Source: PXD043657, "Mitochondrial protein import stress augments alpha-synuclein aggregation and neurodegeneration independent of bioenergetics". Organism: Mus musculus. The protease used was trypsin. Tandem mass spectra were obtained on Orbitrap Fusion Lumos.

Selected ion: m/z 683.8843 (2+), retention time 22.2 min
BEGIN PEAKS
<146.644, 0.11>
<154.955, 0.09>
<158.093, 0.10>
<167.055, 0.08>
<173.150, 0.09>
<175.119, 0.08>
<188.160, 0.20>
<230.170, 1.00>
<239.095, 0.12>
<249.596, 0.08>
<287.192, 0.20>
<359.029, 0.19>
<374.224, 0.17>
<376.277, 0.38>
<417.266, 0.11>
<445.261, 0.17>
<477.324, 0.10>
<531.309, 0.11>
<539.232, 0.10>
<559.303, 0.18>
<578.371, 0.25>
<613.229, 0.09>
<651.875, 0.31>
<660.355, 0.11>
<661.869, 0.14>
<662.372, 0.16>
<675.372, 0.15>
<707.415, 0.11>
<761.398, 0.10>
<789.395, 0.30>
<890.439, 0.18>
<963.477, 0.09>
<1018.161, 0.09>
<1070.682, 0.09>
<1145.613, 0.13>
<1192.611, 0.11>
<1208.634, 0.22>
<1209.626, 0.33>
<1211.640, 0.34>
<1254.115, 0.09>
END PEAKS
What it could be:
1) [TMT6plex]-GSANTETTK[TMT6plex]	almost certain
Elemental formula: C51[13C]8H101N13[15N]2O21
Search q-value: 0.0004
Organism: Mus musculus
Observed mass: 1365.754 Da
Specificity: one end was not made by the enzyme
Peak labels: intact tag (230.170) | b1 (287.192) | b2 (374.224) | y1 (376.277) | a3 (417.266) | b3 (445.261) | y2 (477.324) | a4 (531.309) | b4 (559.303) | y3 (578.371) | b5 (660.355) | p-NH3 2+ (675.372) | y4 (707.415) | a6 (761.398) | b6 (789.395) | b7 (890.439)